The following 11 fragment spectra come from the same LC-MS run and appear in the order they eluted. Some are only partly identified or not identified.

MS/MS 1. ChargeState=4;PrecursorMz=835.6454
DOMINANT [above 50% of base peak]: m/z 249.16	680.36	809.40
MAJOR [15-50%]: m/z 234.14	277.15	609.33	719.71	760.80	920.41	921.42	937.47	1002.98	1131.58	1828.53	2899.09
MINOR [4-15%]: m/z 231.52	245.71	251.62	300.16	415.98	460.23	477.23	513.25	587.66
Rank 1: YLAEVASGDDKKETISNSQDSYQEAFDISK as its M+1 isotope (0.60)
Peak assignments:
249.16	a2+
680.36	y6+
809.40	y7+
277.15	b2+
937.47	y8+
234.14	y2+
609.33	y5+
477.23	b4+
300.16	internal AEV
460.23	y8-H2O++

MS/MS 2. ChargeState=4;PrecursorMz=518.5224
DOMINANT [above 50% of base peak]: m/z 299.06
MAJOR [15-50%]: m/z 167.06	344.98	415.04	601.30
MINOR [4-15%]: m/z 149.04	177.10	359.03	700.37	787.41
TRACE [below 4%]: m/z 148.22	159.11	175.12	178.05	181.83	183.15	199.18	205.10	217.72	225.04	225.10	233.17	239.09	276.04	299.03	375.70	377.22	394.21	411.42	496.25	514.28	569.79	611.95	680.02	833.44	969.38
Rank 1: LLKEYEGVFGFSVSHTTR as its M+1 isotope (0.99)
Peak assignments:
601.30	y5+
787.41	y7+
700.37	y6+
514.28	y4+
394.21	y7++
377.22	y3+
496.25	y9++
569.79	y10++
833.44	b7+
199.18	a2+
175.12	y1+

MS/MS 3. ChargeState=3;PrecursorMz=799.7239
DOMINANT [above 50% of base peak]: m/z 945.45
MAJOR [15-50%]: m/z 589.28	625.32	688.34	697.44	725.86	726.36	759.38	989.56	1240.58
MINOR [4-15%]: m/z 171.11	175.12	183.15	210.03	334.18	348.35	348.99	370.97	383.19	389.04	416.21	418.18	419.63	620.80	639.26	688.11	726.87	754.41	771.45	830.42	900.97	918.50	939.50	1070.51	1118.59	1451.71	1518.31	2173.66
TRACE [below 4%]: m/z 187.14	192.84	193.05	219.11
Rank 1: RMATEVAADPLGDEWKGYMVR as its M+2 isotope (0.90)
Peak assignments:
945.45	b9+
625.32	y5+
1240.58	y10+
726.36	y12++ isotope
725.86	y12++
589.28	b5+
759.38	b7+
688.34	b6+
175.12	y1+
383.19	internal DPLG
830.42	b8+
939.50	y7+
171.11	internal VA
620.80	y10++

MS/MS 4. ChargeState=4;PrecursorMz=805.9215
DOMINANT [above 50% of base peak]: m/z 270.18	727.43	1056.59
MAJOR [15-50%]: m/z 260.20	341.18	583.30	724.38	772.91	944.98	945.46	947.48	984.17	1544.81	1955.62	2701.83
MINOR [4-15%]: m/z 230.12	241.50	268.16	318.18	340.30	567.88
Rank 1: AVVLMSHLGRPDGNPMPDKFSLEPVAAELK as its M+2 isotope (0.60)
Peak assignments:
727.43	y7+
270.18	b3+
1056.59	y10+
1544.81	b15+
260.20	y2+
772.91	b15++
724.38	b14++
341.18	internal PDK
268.16	internal PVA

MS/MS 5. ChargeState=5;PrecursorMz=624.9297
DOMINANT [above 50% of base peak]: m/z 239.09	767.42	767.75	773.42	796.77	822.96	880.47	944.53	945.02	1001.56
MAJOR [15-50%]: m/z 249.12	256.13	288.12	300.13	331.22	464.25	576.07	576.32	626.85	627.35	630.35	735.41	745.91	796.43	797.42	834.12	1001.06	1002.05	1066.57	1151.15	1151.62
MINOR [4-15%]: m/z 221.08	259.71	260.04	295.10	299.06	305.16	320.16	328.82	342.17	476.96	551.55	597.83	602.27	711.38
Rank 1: GGAFTGEISPAMIKDVGVHWVILGHSERR as its M+1 isotope (0.90)
Peak assignments:
944.53	y16++
773.42	y13++
880.47	y15++
796.77	y21+++ isotope
767.42	y20+++
822.96	y14++
1001.56	y17++ isotope
627.35	y10++ isotope
626.85	y10++
300.13	internal PAM
1001.06	y17++
796.43	y21+++
256.13	internal SPA
288.12	internal TGE
1066.57	y18++
834.12	y22+++
331.22	y2+
711.38	y18+++
602.27	b7-H2O+
320.16	internal AFT

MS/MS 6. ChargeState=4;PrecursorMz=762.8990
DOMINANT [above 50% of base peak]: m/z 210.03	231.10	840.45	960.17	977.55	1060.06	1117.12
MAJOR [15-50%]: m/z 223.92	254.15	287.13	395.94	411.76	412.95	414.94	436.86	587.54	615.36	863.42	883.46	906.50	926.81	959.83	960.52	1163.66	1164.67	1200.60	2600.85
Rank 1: AVTEEGTQLSNEERNLLSVAYKNVVGAR as its M+1 isotope (0.60)
Peak assignments:
977.55	y9+
1060.06	y19++
960.17	y26+++ isotope
906.50	y8+
615.36	y6+
1164.67	y11+ isotope
1163.66	y11+
287.13	internal GTQ
959.83	y26+++
960.52	y9-NH3+
254.15	b3-H2O+

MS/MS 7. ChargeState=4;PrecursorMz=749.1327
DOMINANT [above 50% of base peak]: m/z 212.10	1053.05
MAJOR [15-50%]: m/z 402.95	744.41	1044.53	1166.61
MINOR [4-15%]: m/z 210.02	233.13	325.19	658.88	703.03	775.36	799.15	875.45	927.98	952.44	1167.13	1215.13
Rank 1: LGMDFPNLPYLEDGDRKIVQSNAIMR as its M+1 isotope (0.60)
Peak assignments:
1053.05	y18++
212.10	internal PN
744.41	y13++
1044.53	y18-NH3++
1166.61	y20++
1215.13	y21++
325.19	internal PNL

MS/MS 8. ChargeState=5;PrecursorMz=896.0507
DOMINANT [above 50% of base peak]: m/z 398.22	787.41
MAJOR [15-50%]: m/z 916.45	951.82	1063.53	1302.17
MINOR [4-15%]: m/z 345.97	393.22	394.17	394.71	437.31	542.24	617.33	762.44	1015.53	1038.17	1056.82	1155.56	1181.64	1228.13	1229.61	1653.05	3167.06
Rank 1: IHFPLATYAPVISAEKAYHEQLSVADITNAC(+57.02)FEPANQMVK as its M+2 isotope (0.55)
Peak assignments:
787.41	y7+
398.22	b3+
1063.53	y9+
916.45	y8+
617.33	internal PLATYA
762.44	b7-H2O+

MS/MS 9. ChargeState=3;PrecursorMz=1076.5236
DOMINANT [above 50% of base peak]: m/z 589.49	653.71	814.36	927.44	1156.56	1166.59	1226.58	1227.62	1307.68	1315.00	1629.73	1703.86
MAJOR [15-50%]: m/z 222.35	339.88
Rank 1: LFC(+57.02)KGQVSSVTFLESC(+57.02)GVADLITTC(+57.02)YGGR as its M+2 isotope (0.60)
Peak assignments:
1226.58	y11+
927.44	y8+
814.36	y7+
1629.73	y15+

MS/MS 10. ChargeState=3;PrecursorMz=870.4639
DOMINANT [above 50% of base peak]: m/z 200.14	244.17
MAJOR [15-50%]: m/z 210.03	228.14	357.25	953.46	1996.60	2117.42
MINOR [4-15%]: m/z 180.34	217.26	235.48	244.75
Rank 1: NIVEAAAVRDITEASVFDSYVLPK as its M+2 isotope (0.60)
Peak assignments:
200.14	a2+
244.17	y2+
357.25	y3+
228.14	b2+

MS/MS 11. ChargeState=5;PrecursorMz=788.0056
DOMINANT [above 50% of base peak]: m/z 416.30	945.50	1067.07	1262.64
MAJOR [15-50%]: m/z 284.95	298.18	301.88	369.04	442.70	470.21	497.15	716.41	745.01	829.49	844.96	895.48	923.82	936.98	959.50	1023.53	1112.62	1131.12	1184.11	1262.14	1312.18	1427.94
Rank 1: LTTPSYGDLNHLVSATMSGVTTC(+57.02)LRFPGQLNADLRK as its M+2 isotope (0.60)
Peak assignments:
416.30	y3+
945.50	y16++
1067.07	y19++
1262.64	y23++ isotope
1262.14	y23++
298.18	b3-H2O+
1023.53	y18++
936.98	y16-NH3++
829.49	y7+
716.41	y6+

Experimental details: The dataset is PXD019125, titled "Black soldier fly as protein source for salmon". Sample origin: Salmo salar. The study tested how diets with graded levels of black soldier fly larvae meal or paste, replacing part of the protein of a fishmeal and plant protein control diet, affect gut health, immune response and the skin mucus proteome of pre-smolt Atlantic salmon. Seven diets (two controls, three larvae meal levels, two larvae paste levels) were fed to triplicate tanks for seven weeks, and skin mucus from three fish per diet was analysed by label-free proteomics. Recorded for this sample: material: skin mucus; time: 7 weeks of feeding. Protease: trypsin. MS/MS on Q Exactive, fragmentation by HCD.